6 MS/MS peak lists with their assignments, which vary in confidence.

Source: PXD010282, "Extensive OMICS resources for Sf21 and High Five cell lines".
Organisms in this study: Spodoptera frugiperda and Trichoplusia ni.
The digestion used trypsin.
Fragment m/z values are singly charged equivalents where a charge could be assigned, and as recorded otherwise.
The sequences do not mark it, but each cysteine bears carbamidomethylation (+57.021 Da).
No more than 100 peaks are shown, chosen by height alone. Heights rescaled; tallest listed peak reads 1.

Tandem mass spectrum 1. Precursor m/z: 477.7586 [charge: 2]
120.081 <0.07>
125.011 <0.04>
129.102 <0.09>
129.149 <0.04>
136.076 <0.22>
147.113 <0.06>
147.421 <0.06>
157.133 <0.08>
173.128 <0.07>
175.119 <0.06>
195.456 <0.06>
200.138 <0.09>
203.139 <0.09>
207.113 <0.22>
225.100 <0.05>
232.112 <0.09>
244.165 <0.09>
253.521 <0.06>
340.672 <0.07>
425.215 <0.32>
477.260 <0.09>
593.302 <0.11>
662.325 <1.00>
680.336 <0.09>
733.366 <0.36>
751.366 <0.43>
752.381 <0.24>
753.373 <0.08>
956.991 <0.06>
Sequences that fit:
* HSSLPASALA isolated at M+1 (secure)
Peak identities: {"203.139": "y2+", "225.100": "b2+", "425.215": "b4+", "593.302": "b6+", "680.336": "b7+", "340.672": "b7++", "751.366": "b8+", "662.325": "b7-H2O+", "733.366": "b8-H2O+"}

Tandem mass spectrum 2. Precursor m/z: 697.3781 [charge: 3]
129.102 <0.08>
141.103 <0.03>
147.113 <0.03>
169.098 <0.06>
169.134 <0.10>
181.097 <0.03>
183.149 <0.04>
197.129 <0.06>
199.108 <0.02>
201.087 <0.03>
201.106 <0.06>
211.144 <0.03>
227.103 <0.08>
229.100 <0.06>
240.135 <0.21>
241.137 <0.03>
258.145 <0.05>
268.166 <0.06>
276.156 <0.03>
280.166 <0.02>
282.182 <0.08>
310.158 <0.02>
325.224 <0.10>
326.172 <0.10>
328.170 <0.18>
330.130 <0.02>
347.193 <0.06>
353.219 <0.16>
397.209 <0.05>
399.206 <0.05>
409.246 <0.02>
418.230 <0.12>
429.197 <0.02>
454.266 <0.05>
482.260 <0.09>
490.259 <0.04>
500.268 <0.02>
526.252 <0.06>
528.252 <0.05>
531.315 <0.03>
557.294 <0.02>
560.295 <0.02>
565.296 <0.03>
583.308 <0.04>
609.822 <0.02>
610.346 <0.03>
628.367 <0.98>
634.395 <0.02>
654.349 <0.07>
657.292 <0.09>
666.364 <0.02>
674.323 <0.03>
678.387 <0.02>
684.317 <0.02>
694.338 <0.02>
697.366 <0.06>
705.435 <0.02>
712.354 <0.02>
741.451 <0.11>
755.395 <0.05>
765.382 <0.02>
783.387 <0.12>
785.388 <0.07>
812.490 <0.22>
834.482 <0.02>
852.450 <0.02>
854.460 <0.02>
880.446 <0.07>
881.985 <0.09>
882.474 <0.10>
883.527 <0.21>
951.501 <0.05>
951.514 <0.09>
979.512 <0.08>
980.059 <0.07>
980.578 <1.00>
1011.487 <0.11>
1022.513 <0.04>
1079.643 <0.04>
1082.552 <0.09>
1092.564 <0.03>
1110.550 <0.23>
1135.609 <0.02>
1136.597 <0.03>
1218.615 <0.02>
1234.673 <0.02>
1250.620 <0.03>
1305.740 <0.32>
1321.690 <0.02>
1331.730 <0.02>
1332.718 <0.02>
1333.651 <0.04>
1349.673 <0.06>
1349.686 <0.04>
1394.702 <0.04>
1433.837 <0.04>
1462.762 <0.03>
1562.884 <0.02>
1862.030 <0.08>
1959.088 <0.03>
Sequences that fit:
* MPVAEEKPEVPAAIPIAAEK (secure)
Peak identities: {"147.113": "y1+", "276.156": "y2+", "347.193": "y3+", "418.230": "y4+", "531.315": "y5+", "628.367": "y6+", "741.451": "y7+", "812.490": "y8+", "883.527": "y9+", "980.578": "y10+", "1079.643": "y11+", "1305.740": "y13+", "1433.837": "y14+", "1562.884": "y15+", "881.985": "y17++", "1862.030": "y18+", "1959.088": "y19+", "229.100": "b2+", "328.170": "b3+", "399.206": "b4+", "528.252": "b5+", "657.292": "b6+", "785.388": "b7+", "1011.487": "b9+", "1110.550": "b10+", "1349.673": "b13+", "1462.762": "b14+", "129.102": "y1-H2O+", "258.145": "y2-H2O+", "310.158": "b3-H2O+", "201.106": "a2+", "1082.552": "a10+", "1321.690": "a13+", "141.103": "int(PA-CO)", "169.098": "int(PA)", "169.134": "int(PV-CO)", "183.149": "int(IP-CO)", "197.129": "int(PV)", "199.108": "int(PE-CO)", "201.087": "int(AE)", "211.144": "int(IP)", "227.103": "int(PE)", "240.135": "int(PAA)", "268.166": "int(PVA)", "282.182": "int(AIP)", "326.172": "int(PEV)", "330.130": "int(AEE)", "353.219": "int(PAAI)", "397.209": "int(PVAE)", "429.197": "int(VAEE)", "454.266": "int(KPEV)", "482.260": "int(PIAAE)", "526.252": "int(PVAEE)", "565.296": "int(PEVPAA)", "654.349": "int(PVAEEK)", "241.137": "int(PAA) iso1"}

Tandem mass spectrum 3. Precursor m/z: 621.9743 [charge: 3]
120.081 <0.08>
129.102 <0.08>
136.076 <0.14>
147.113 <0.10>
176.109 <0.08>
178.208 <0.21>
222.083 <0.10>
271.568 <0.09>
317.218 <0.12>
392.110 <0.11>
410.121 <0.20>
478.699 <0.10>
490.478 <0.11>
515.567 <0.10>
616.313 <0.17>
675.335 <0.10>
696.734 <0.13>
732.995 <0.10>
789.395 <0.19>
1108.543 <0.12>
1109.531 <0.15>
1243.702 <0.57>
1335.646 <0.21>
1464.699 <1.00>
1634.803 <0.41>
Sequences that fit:
* AGTGIENIEEDFRN[Deamidated]GLK (probable)
Peak identities: {"147.113": "y1+", "317.218": "y3+", "1335.646": "y11+", "1464.699": "y12+", "789.395": "y13++", "1634.803": "y14+", "129.102": "y1-H2O+", "120.081": "immonium F"}

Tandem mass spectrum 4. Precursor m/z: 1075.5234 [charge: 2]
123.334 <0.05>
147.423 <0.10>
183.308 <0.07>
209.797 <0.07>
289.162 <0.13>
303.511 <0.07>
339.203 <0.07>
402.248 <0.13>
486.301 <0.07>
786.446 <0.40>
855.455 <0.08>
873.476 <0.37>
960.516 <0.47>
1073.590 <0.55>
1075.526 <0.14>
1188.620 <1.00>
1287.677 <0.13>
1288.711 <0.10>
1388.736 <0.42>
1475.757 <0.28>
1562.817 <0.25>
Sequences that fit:
* DANQGTSSTVDLSSPSTVLGGR isolated at M+1 (secure)
Peak identities: {"289.162": "y3+", "402.248": "y4+", "786.446": "y8+", "873.476": "y9+", "960.516": "y10+", "1073.590": "y11+", "1188.620": "y12+", "1287.677": "y13+", "1388.736": "y14+", "1475.757": "y15+", "1562.817": "y16+", "855.455": "y9-H2O+"}

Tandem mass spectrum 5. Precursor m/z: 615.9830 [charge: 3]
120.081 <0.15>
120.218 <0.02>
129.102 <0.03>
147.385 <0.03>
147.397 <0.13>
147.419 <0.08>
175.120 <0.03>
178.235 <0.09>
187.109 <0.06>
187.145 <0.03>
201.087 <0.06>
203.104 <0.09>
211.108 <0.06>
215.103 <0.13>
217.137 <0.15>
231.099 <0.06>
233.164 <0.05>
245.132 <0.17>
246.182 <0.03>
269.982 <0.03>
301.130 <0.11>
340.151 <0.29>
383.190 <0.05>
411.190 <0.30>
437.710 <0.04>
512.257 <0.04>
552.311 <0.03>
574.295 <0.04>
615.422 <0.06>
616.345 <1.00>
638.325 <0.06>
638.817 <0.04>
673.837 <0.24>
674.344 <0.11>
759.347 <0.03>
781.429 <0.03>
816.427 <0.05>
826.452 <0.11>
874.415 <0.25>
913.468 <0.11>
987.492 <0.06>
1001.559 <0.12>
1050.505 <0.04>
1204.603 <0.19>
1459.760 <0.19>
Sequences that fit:
* VDATLAAGP[Oxidation]SHAAYSATVK (outside chance)
* VDATLAAGPSH[Oxidation]AAYSATVK (outside chance)
Peak identities, assuming the first: {"246.182": "y2+", "574.295": "y11++", "1204.603": "y12+", "638.325": "y13++", "673.837": "y14++", "1459.760": "y15+", "816.427": "y17++", "215.103": "b2+", "129.102": "y1-H2O+", "187.109": "a2+", "674.344": "y14++ iso1"}

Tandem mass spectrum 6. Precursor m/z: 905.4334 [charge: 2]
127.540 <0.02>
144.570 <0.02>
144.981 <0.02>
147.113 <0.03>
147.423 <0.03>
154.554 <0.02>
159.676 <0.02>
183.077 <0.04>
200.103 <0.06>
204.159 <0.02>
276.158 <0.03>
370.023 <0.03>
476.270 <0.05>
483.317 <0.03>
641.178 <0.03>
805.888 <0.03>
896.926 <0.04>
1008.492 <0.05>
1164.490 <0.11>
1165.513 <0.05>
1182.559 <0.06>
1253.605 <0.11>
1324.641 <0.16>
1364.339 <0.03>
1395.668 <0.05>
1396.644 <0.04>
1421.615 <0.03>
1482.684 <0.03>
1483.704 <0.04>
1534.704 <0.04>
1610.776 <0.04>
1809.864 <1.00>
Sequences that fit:
* AQQSAAASSPAGDVASLEK and a sodium ion in place of a proton (+21.982 Da), position not fixed by the fragments (probable)
Peak identities: {"147.113": "y1+", "276.158": "y2+", "476.270": "y4+", "1008.492": "y10+", "1182.559": "y12+", "1253.605": "y13+", "1324.641": "y14+", "1395.668": "y15+", "1482.684": "y16+", "1610.776": "y17+", "805.888": "y17++", "200.103": "b2+", "1164.490": "b13+", "1421.615": "b16+", "1534.704": "b17+", "1165.513": "y12-NH3+", "183.077": "b2-NH3+", "896.926": "precursor-NH3++", "1809.864": "precursor+"}